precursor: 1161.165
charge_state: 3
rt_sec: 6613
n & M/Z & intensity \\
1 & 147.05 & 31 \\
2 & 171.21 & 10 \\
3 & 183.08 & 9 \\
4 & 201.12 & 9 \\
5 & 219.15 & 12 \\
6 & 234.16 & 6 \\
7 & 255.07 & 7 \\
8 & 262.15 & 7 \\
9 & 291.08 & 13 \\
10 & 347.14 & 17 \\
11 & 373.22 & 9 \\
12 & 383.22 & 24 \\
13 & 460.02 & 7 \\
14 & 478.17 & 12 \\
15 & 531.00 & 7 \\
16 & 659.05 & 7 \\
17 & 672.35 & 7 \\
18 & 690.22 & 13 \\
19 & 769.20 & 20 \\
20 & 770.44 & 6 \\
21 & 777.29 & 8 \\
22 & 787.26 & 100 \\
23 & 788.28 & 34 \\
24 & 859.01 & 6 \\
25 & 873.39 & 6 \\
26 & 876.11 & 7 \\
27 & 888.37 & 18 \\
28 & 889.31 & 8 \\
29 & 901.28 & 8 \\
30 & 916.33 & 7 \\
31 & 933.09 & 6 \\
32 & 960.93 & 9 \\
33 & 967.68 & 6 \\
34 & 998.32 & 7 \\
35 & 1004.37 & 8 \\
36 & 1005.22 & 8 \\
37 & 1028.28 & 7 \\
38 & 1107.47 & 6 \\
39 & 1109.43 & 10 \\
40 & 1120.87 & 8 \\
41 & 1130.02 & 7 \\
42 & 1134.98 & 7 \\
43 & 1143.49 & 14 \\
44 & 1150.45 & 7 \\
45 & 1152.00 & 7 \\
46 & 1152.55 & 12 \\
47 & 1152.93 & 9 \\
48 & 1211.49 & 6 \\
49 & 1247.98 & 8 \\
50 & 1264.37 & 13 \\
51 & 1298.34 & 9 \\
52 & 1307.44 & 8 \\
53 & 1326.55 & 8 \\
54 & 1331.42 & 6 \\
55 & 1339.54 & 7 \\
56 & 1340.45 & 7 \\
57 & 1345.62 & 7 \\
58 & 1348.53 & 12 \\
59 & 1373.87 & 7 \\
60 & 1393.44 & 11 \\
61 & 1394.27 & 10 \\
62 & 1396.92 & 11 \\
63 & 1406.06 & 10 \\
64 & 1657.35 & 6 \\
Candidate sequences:
1. AVSDWIDEQEKGNSELSEAENM[Oxidation]DTPPDDESK, probability 99%
Intensity explained: 45%
Bond coverage: 13 of 30
From protein: Interleukin enhancer-binding factor 3 (Ilf3, Q9Z1X4)
Precursor neutral mass: 3480.473 Da
Order not fixed by the main ion series: A1-D4, W5-I6, D7-E8, Q9-N13, S14-L16, S17-A19, M22-D23, T24-P25, P26-D27, D28-E29
Ions assigned:
y1: 147.05
y2: 234.16
y4: 478.17
y6: 690.22
y8: 888.37
y10: 1150.45
y11: 1264.37
y12: 1393.44
y18++: 1005.22
y25++: 1406.06
b4: 373.22
b6: 672.35
b8: 916.33
b16++: 901.28
b20++: 1109.43
b7-H2O or y7-H2O: 769.20
y7 or b7: 787.26
y24++ or b24++: 1348.53
y8 13C: 889.31
y12 13C: 1394.27

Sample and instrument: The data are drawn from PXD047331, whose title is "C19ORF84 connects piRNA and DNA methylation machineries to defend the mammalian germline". Species sampled: Mus musculus. enzyme=trypsin. Mass spectrometer: Orbitrap Fusion Lumos. Fragmentation method: HCD. Fragment m/z values are accurate only to about 0.5.